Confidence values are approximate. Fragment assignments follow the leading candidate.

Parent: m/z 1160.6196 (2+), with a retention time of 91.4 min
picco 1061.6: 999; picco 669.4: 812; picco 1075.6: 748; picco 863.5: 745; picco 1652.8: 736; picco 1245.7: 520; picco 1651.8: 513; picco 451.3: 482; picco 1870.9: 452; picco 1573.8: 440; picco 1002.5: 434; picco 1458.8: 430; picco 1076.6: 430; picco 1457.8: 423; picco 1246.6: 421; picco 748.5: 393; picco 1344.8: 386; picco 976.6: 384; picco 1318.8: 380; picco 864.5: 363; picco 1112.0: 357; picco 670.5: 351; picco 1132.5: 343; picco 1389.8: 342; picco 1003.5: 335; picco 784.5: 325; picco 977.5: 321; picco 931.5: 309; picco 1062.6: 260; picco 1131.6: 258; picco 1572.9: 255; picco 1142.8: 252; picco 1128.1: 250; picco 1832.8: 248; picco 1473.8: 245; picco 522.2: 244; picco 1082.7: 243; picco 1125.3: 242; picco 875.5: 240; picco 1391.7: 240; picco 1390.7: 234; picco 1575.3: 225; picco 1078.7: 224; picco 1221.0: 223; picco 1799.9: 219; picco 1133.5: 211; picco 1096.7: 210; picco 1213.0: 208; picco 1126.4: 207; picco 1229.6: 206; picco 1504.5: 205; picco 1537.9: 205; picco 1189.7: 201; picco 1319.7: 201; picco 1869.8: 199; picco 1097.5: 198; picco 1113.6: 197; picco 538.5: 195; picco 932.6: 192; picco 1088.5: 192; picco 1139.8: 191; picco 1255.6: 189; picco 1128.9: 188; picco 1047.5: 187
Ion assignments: y1 at 451.3 | y2 at 522.2 | y3 at 669.4 | y4 at 784.5 | y5 at 931.5 | y6 at 1002.5 | y7 at 1131.6 | y8 at 1245.7 | y9 at 1344.8 | y10 at 1457.8 | y11 at 1572.9 | b5 at 748.5 | b6 at 863.5 | b7 at 976.6 | b8 at 1075.6 | b9 at 1189.7 | b10 at 1318.8 | b11 at 1389.8 | b13 at 1651.8 | b15 at 1869.8 | y7-H2O at 1113.6 | y3 isotope at 670.5 | b6 isotope at 864.5 | y5 isotope at 932.6 | y6 isotope at 1003.5 | b8 isotope at 1076.6 | y8 isotope at 1246.6 | b10 isotope at 1319.7 | b11 isotope at 1390.7 | y10 isotope at 1458.8
Call: [+304.2071]-ALGSDDLVNEAFDFAK[+304.2071] - 0.99
Mods: a TMTpro tag on the N-terminus and a TMTpro tag on K16
Mass error: +0.1 ppm
Explained intensity: 55%
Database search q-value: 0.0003
Protein: Nuclear receptor ROR-beta (RORB, Q92753)
Position in protein: 343-358
Organism: Homo sapiens
Neutral mass: 2319.225 Da

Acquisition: The sample material stems from Homo sapiens. Experimental condition: material: retina (macular punch inferior to fovea); mixed in multiplex: post-mortem interval 12 h and 18 h, 7 donors; fraction: high pH fraction 26% acetonitrile. The proteins were cleaved with trypsin. Which instrument and fragmentation? Orbitrap Eclipse and CID. Fragment tolerance: 0.5 m/z.